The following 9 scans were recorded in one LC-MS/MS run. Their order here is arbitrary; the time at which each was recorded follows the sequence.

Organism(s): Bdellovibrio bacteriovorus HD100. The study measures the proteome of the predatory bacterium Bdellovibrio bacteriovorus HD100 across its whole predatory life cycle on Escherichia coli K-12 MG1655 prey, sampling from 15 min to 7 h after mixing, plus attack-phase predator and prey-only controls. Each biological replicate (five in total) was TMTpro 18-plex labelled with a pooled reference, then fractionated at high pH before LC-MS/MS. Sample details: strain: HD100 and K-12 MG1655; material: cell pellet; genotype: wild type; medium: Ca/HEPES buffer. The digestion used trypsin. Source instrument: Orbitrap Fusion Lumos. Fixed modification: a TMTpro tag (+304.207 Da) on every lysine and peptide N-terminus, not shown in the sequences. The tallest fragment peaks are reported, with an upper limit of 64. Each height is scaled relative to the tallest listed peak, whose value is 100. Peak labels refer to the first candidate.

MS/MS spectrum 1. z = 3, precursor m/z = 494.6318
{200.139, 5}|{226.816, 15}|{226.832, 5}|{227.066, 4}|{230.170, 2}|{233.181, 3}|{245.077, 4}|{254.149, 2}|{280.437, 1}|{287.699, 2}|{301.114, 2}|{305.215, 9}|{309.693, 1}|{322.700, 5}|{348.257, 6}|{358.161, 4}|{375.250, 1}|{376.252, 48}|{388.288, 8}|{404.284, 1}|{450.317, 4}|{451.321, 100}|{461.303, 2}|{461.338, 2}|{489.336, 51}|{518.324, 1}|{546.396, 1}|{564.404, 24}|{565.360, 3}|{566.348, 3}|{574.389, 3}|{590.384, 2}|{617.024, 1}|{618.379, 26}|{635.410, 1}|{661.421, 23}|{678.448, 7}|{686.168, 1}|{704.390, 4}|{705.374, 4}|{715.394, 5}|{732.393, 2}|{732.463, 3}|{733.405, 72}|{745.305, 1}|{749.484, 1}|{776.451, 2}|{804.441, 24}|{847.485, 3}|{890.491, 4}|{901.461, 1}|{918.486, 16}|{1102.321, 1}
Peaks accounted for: 451.321 = y(1) +K, 564.404 = y(2) +L, 678.448 = y(3) +N, 749.484 = y(4) +A, 375.250 = y(4)^2, 376.252 = b(1) +A, 489.336 = b(2) +L, 618.379 = b(3) +E, 733.405 = b(4) +D, 804.441 = b(5) +A, 918.486 = b(6) +N, 546.396 = y(2)-H2O, 661.421 = y(3)-NH3, 732.463 = y(4)-NH3, 847.485 = y(5)-NH3, 715.394 = b(4)-H2O, 901.461 = b(6)-NH3, 348.257 = a(1), 461.338 = a(2), 590.384 = a(3), 776.451 = a(5), 890.491 = a(6), 227.066 = internal ED-H2O, 245.077 = internal ED, 301.114 = internal DAN, 358.161 = internal LED, 305.215 = intact tag
Plausible peptides:
1. ALEDANLK 0.99
Elution time: 57.6 minutes

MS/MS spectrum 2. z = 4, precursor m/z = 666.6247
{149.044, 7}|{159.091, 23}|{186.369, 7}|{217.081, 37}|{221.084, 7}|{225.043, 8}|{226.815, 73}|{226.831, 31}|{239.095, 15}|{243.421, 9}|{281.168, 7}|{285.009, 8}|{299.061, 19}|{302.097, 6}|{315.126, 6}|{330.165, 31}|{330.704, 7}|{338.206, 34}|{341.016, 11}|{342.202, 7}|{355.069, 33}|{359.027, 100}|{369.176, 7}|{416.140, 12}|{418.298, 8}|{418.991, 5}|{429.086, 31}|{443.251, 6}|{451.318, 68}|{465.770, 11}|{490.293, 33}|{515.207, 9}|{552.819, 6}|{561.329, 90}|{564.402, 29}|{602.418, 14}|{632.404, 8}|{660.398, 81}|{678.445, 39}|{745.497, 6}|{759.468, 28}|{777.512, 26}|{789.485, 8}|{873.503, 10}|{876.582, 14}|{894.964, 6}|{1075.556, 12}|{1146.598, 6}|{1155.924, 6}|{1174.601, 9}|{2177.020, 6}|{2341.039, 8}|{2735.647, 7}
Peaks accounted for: 451.318 = y(1) +K, 564.402 = y(2) +L, 678.445 = y(3) +N, 777.512 = y(4) +V, 876.582 = y(5) +V, 490.293 = b(2) +GQ, 561.329 = b(3) +A, 660.398 = b(4) +V, 759.468 = b(5) +V, 873.503 = b(6) +N, 1174.601 = b(9) +GDE, 632.404 = a(4), 1146.598 = a(9), 302.097 = internal GDE, 315.126 = internal AEN, 416.140 = internal NGDE
Plausible peptides:
1. GQAVVNGDEVSAENIVVNLK 0.99
Elution time: 80.3 minutes

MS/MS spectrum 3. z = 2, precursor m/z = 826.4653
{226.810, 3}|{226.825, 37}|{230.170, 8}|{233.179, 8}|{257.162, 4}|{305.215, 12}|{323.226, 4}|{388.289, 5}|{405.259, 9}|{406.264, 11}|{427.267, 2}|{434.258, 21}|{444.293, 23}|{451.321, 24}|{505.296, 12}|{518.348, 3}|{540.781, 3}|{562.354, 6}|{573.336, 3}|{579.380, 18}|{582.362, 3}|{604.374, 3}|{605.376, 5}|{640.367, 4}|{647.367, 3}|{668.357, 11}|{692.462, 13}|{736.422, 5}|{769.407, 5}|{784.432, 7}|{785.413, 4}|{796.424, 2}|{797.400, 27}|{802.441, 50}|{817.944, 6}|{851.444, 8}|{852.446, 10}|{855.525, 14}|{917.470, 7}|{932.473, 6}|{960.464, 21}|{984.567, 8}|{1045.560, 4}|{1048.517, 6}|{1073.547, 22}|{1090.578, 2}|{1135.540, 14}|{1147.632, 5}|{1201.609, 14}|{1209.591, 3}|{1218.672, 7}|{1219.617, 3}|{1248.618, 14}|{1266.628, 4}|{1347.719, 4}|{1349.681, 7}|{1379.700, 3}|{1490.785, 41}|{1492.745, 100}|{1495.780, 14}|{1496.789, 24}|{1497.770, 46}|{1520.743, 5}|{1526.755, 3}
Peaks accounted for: 451.321 = y(1) +K, 579.380 = y(2) +Q, 692.462 = y(3) +L, 855.525 = y(4) +Y, 984.567 = y(5) +E, 1147.632 = y(6) +Y, 1218.672 = y(7) +A, 434.258 = b(1) +E, 505.296 = b(2) +A, 668.357 = b(3) +Y, 797.400 = b(4) +E, 960.464 = b(5) +Y, 1073.547 = b(6) +L, 1201.609 = b(7) +Q, 562.354 = y(2)-NH3, 406.264 = a(1), 640.367 = a(3), 769.407 = a(4), 932.473 = a(5), 1045.560 = a(6), 817.944 = precursor-NH3^2, 305.215 = intact tag
Plausible peptides:
1. EAYEYLQK 0.99
Likely interfering peptide: TISMDQTEGLVR (2+), giving 444.293 = y(4), 573.336 = y(5), 802.441 = y(7), 852.446 = b(5), 917.470 = y(8), 1048.517 = y(9), 1135.540 = y(10), 1248.618 = y(11)
Elution time: 61.2 minutes

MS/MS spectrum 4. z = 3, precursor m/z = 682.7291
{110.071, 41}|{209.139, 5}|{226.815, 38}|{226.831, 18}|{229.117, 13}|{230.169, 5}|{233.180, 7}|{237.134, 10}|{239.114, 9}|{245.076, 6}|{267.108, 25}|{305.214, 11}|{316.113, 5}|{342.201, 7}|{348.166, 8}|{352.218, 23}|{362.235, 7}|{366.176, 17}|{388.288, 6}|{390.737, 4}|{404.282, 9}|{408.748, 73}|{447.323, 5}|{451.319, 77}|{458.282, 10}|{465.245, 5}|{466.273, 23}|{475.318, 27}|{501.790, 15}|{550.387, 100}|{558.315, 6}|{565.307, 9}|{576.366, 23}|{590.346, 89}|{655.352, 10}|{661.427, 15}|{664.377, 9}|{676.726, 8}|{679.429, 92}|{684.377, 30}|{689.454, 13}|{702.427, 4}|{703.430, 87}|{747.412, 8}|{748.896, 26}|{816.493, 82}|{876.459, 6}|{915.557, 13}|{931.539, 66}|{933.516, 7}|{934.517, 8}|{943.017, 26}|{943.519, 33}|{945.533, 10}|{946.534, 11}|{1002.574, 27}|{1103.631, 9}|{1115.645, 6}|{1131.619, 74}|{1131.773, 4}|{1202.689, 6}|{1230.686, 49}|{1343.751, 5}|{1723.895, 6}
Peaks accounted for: 451.319 = y(1) +K, 550.387 = y(2) +V, 679.429 = y(3) +E, 816.493 = y(4) +H, 408.748 = y(4)^2, 915.557 = y(5) +V, 458.282 = y(5)^2, 1115.645 = y(7) +AE, 1343.751 = y(9) +LD, 362.235 = b(1) +G, 475.318 = b(2) +I, 590.346 = b(3) +D, 703.430 = b(4) +I, 931.539 = b(6) +LD, 1002.574 = b(7) +A, 1131.619 = b(8) +E, 1230.686 = b(9) +V, 684.377 = b(10)^2 +H, 748.896 = b(11)^2 +E, 447.323 = a(2), 1103.631 = a(8), 1202.689 = a(9), 676.726 = precursor-H2O^3, 209.139 = internal VH-CO, 229.117 = internal ID, 237.134 = internal VH, 239.114 = internal HE-CO, 267.108 = internal HE, 316.113 = internal DAE, 342.201 = internal IDI, 348.166 = internal EVH-H2O, 366.176 = internal EVH, 465.245 = internal VHEV, 110.071 = H immonium, 305.214 = intact tag
Plausible peptides:
1. GIDILDAEVHEVK 0.99
Likely interfering peptide: VATLEDATEM[+15.9949]VNLYR (3+), giving 565.307 = y(4), 576.366 = b(3), 664.377 = y(5), 689.454 = b(4), 933.516 = b(6)
Elution time: 76.8 minutes

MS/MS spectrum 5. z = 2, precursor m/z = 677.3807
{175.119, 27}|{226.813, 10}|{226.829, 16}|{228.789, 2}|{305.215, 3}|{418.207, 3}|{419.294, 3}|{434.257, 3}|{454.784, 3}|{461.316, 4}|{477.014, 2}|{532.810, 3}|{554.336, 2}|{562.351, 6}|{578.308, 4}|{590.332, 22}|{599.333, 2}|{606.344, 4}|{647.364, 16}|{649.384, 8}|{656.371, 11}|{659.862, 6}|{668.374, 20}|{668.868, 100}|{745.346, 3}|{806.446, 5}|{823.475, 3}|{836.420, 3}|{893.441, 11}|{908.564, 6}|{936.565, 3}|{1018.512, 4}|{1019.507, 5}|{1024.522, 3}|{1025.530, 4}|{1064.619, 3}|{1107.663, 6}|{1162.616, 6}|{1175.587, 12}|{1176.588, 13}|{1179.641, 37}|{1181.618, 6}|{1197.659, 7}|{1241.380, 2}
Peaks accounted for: 175.119 = y(1) +R, 418.207 = y(3) +QD, 836.420 = y(7), 893.441 = y(8) +G, 461.316 = b(1) +R, 823.475 = b(5), 936.565 = b(6) +I, 1064.619 = b(7) +Q, 532.810 = b(7)^2, 1179.641 = b(8) +D, 590.332 = b(8)^2, 806.446 = b(5)-NH3, 1162.616 = b(8)-NH3, 908.564 = a(6), 668.374 = precursor-H2O^2, 668.868 = precursor-NH3^2, 305.215 = intact tag
Plausible peptides:
1. RGSAFIQDR 0.98
Elution time: 36.8 minutes

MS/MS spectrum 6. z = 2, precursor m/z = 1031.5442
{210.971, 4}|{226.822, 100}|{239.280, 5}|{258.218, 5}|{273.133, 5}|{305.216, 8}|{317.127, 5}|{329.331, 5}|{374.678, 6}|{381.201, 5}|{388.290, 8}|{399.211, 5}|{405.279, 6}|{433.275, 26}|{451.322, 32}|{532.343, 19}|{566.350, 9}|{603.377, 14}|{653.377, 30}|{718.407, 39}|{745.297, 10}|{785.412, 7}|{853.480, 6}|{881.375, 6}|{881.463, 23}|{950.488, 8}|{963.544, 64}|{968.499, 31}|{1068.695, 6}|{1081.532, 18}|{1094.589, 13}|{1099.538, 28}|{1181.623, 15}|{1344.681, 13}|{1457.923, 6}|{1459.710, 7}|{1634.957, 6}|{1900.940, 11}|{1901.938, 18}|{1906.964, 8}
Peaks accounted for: 451.322 = y(1) +K, 566.350 = y(2) +D, 653.377 = y(3) +S, 963.544 = y(6) +PNV, 1094.589 = y(7) +M, 1181.623 = y(8) +S, 1344.681 = y(9) +Y, 1459.710 = y(10) +D, 433.275 = b(1) +Q, 532.343 = b(2) +V, 603.377 = b(3) +A, 718.407 = b(4) +D, 881.463 = b(5) +Y, 968.499 = b(6) +S, 1099.538 = b(7) +M, 950.488 = b(6)-H2O, 1081.532 = b(7)-H2O, 405.279 = a(1), 853.480 = a(5), 305.216 = intact tag
Plausible peptides:
1. QVADYSMPNVSDK 0.99
Elution time: 61.2 minutes

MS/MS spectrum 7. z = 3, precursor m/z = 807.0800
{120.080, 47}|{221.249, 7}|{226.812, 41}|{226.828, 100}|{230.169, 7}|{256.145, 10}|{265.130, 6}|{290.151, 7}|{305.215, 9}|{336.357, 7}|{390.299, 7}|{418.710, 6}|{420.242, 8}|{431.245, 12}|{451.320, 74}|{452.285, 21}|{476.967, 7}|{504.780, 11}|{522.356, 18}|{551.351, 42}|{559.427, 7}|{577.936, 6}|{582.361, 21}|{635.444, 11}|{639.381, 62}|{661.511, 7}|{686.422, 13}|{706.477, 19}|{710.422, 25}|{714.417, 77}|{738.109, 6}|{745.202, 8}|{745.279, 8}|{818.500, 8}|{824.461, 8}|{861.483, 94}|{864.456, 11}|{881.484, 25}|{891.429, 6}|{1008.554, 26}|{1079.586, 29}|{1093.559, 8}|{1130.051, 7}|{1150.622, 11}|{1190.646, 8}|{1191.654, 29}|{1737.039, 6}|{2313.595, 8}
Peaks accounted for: 451.320 = y(1) +K, 582.361 = y(2) +M, 639.381 = y(3) +G, 710.422 = y(4) +A, 824.461 = y(5) +N, 881.484 = y(6) +G, 452.285 = b(1) +F, 551.351 = b(2) +V, 714.417 = b(3) +Y, 861.483 = b(4) +F, 1008.554 = b(5) +F, 1079.586 = b(6) +A, 1150.622 = b(7) +A, 864.456 = y(6)-NH3, 686.422 = a(3), 290.151 = internal FAA, 120.080 = F immonium, 305.215 = intact tag
Plausible peptides:
1. FVYFFAAGDSEGNAGMK 0.99
Elution time: 87.8 minutes

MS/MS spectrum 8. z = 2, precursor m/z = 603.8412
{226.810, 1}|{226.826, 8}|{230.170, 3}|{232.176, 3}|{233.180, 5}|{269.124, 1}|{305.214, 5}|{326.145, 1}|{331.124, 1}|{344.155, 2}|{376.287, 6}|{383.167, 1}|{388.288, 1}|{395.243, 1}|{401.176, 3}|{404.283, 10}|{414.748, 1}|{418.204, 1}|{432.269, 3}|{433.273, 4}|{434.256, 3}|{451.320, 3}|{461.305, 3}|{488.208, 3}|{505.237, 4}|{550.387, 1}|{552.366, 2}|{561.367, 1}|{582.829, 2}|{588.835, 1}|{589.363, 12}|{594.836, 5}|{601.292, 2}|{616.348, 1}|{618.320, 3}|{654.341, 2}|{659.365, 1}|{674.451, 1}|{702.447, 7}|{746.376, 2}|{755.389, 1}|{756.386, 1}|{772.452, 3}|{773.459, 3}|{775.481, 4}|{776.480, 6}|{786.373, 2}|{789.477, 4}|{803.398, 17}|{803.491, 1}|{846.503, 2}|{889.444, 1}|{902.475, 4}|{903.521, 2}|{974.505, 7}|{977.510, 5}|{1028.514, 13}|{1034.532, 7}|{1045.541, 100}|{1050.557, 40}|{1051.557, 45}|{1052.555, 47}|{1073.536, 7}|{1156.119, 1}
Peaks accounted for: 418.204 = y(4), 505.237 = y(5) +S, 618.320 = y(6) +L, 746.376 = y(7) +Q, 803.398 = y(8) +G, 404.283 = b(1) +V, 461.305 = b(2) +G, 589.363 = b(3) +Q, 702.447 = b(4) +L, 789.477 = b(5) +S, 846.503 = b(6) +G, 903.521 = b(7) +G, 344.155 = y(3)-NH3, 401.176 = y(4)-NH3, 488.208 = y(5)-NH3, 601.292 = y(6)-NH3, 786.373 = y(8)-NH3, 772.452 = b(5)-NH3, 376.287 = a(1), 561.367 = a(3), 674.451 = a(4), 594.836 = precursor-H2O^2, 331.124 = internal SGGE, 305.214 = intact tag
Plausible peptides:
1. VGQLSGGER 0.99
Elution time: 39.9 minutes

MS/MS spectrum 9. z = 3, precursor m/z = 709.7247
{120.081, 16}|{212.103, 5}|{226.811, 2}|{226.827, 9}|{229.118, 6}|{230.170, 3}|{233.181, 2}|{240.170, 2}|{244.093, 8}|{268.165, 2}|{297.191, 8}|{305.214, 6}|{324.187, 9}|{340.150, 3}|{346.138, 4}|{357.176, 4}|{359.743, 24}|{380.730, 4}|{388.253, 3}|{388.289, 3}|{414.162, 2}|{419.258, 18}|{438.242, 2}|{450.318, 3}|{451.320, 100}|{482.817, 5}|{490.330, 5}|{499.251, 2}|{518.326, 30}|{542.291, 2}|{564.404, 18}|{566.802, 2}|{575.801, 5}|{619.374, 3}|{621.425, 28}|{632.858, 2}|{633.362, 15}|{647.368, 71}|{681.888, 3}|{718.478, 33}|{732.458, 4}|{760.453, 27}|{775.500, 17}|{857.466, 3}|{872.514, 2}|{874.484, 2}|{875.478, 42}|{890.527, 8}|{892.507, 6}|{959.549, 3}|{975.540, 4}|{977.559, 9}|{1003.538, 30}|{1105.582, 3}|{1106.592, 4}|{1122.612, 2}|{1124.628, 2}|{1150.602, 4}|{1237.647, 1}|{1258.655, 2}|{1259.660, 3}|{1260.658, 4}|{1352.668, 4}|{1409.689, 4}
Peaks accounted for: 451.320 = y(1) +K, 564.404 = y(2) +I, 621.425 = y(3) +G, 718.478 = y(4) +P, 359.743 = y(4)^2, 775.500 = y(5) +G, 388.253 = y(5)^2, 890.527 = y(6) +D, 977.559 = y(7) +S, 1124.628 = y(8) +F, 419.258 = b(1) +N, 518.326 = b(2) +V, 647.368 = b(3) +E, 760.453 = b(4) +L, 875.478 = b(5) +D, 1003.538 = b(6) +Q, 1150.602 = b(7) +F, 1237.647 = b(8) +S, 1352.668 = b(9) +D, 1409.689 = b(10) +G, 872.514 = y(6)-H2O, 959.549 = y(7)-H2O, 857.466 = b(5)-H2O, 490.330 = a(2), 619.374 = a(3), 732.458 = a(4), 975.540 = a(6), 1122.612 = a(7), 212.103 = internal GPG, 229.118 = internal VE, 244.093 = internal DQ, 268.165 = internal PGI, 357.176 = internal LDQ, 120.081 = F immonium, 305.214 = intact tag
Plausible peptides:
1. NVELDQFSDGPGIK 0.99
Elution time: 70.7 minutes